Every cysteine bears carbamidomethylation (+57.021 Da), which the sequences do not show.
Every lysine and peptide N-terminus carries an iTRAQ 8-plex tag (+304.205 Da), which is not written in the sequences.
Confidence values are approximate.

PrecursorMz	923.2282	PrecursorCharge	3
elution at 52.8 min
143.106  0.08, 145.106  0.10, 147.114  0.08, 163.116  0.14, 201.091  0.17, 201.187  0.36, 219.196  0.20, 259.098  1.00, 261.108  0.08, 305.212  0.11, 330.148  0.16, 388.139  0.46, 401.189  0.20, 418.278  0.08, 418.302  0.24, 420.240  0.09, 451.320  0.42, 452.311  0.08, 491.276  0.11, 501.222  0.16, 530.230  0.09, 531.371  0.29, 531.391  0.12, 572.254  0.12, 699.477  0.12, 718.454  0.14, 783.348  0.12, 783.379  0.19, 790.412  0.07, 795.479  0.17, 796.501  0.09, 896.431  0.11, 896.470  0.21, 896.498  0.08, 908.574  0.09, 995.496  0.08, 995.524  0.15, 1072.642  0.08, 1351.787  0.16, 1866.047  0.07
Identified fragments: 305.212: intact tag, 451.320: y1, 1351.787: b7, 1866.047: b11
Hits:
* GKLDVTEWLTNALGPLK (prob. 0.60)
* LPLKRAVVDFSSPNIAK (prob. 0.05)
Observed mass: 2766.663 Da

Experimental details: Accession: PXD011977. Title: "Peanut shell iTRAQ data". Organism: Arachis hypogaea. Experimental condition: run type: fraction series; material: shell; extract: high-pH reversed-phase peptide fraction; itraq channels: mixed treatment conditions. Digestion was done with trypsin. Analysis was carried out on TripleTOF 5600.